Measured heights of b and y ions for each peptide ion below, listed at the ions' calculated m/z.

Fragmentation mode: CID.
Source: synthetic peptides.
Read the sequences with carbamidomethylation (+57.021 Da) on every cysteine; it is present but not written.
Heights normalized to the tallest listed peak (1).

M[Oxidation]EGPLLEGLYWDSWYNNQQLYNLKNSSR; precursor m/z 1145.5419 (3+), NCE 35
463.226=0.040 "y4"
491.259=0.020 "y8²⁺"
544.244=0.040 "b5"
547.801=0.040 "y9²⁺"
591.321=0.060 "y5"
611.831=0.010 "y10²⁺"
657.328=0.070 "b6"
675.860=0.030 "y11²⁺"
704.405=0.050 "y6"
732.881=0.030 "y12²⁺"
786.370=0.090 "b7"
789.903=0.080 "y13²⁺"
818.448=0.090 "y7"
843.392=0.040 "b8"
871.434=0.140 "y14²⁺"
956.476=0.080 "b9"
964.474=0.070 "y15²⁺"
981.511=0.100 "y8"
1007.990=0.380 "y16²⁺"
1065.504=0.230 "y17²⁺"
1094.595=0.070 "y9"
1119.539=0.130 "b10"
1158.543=0.220 "y18²⁺"
1222.654=0.050 "y10"
1240.075=0.530 "y19²⁺"
1296.617=0.160 "y20²⁺"
1305.618=0.050 "b11"
1325.128=0.990 "y21²⁺"
1350.712=0.020 "y11"
1389.649=1.000 "y22²⁺"
1420.645=0.060 "b12"
1446.191=0.640 "y23²⁺"
1464.755=0.030 "y12"
1486.700=0.030 "b24²⁺"
1502.733=0.040 "y24²⁺"
1507.677=0.020 "b13"
1543.721=0.060 "b25²⁺"
1551.259=0.470 "y25²⁺"
1578.798=0.030 "y13"
1579.770=0.380 "y26²⁺"
1644.292=0.030 "y27²⁺"
1693.757=0.020 "b14"

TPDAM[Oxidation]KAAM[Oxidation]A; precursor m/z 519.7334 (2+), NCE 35
199.108=0.119 "b2"
237.090=0.190 "y2"
308.127=0.095 "y3"
314.135=0.167 "b3"
327.651=0.024 "y6²⁺"
363.170=0.048 "y7²⁺"
379.165=0.048 "y4"
385.172=0.143 "b4"
401.692=0.024 "b8²⁺"
420.683=0.119 "y8²⁺"
469.210=1.000 "y9²⁺"
475.210=0.762 "b9²⁺"
507.260=0.428 "y5"
532.207=0.095 "b5"
654.295=0.333 "y6"
660.302=0.119 "b6"
725.332=0.190 "y7"
731.339=0.119 "b7"
802.376=0.405 "b8"
840.359=0.476 "y8"

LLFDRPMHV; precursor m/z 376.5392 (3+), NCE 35
227.175=0.400 "b2"
255.145=0.020 "y2"
320.173=0.110 "y5²⁺"
451.221=0.710 "y7²⁺"
483.238=0.020 "y4"
505.766=0.040 "b8²⁺"
507.763=1.000 "y8²⁺"

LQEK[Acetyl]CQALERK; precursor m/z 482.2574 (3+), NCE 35
242.150=0.100 "b2"
303.214=0.030 "y2"
371.193=0.010 "b3"
372.722=0.010 "y6²⁺"
432.257=0.030 "y3"
450.716=0.030 "b7²⁺"
452.737=0.040 "y7²⁺"
537.790=0.100 "y8²⁺"
541.298=0.010 "b4"
545.341=0.040 "y4"
602.311=1.000 "y9²⁺"
616.378=0.030 "y5"
649.830=0.010 "b10²⁺"
666.340=0.220 "y10²⁺"
829.387=0.010 "b6"
900.424=0.010 "b7"

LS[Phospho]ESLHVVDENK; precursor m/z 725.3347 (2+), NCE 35
261.156=0.490 "y2"
281.090=0.010 "b2"
390.198=1.000 "y3"
410.132=0.060 "b3"
423.691=0.030 "b7²⁺"
473.226=0.030 "b8²⁺"
477.256=0.010 "y8²⁺"
497.164=0.020 "b4"
505.225=0.420 "y4"
520.772=0.070 "y9²⁺"
585.293=0.500 "y10²⁺"
595.260=0.010 "b10²⁺"
604.294=0.500 "y5"
610.248=0.060 "b5"
668.793=0.120 "y11²⁺"
703.362=0.380 "y6"
747.307=0.030 "b6"
840.421=0.430 "y7"
846.376=0.150 "b7"
945.444=0.190 "b8"
953.505=0.090 "y8"
1040.537=0.140 "y9"
1060.471=0.400 "b9"
1169.580=0.030 "y10"
1189.514=0.150 "b10"
1303.557=0.060 "b11"

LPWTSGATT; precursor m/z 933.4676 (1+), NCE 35
397.223=0.276 "b3"
436.204=0.103 "y5"
498.271=0.362 "b4"
537.251=0.259 "y6"
585.303=0.224 "b5"
642.325=0.241 "b6"
713.362=1.000 "b7"
723.331=0.345 "y7"
814.409=0.983 "b8"
820.384=0.483 "y8"

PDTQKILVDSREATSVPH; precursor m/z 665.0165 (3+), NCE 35
213.087=0.010 "b2"
253.130=0.270 "y2"
314.135=0.020 "b3"
442.193=0.040 "b4"
492.249=0.710 "y9²⁺"
540.278=0.020 "y5"
549.762=0.030 "y10²⁺"
570.288=0.060 "b5"
599.297=0.050 "y11²⁺"
611.315=0.020 "y6"
627.346=0.040 "b11²⁺"
655.839=0.090 "y12²⁺"
683.372=0.060 "b6"
691.867=0.020 "b12²⁺"
712.381=0.120 "y13²⁺"
727.386=0.050 "b13²⁺"
740.357=0.020 "y7"
776.428=0.130 "y14²⁺"
777.910=0.060 "b14²⁺"
796.456=0.060 "b7"
821.426=0.260 "b15²⁺"
840.457=0.040 "y15²⁺"
870.960=1.000 "b16²⁺"
890.981=0.070 "y16²⁺"
895.525=0.060 "b8"
896.458=0.030 "y8"
919.486=0.180 "b17²⁺"
948.495=0.040 "y17²⁺"
1010.552=0.390 "b9"

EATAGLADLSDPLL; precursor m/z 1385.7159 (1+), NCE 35
543.277=0.030 "b6"
614.314=0.060 "b7"
657.382=0.020 "y6"
729.341=0.140 "b8"
772.409=0.070 "y7"
842.425=0.310 "b9"
843.446=0.090 "y8"
929.457=0.160 "b10"
956.530=0.020 "y9"
1013.551=0.150 "y10"
1044.484=1.000 "b11"
1084.589=0.080 "y11"
1141.537=0.040 "b12"
1185.636=0.090 "y12"
1254.621=0.500 "b13"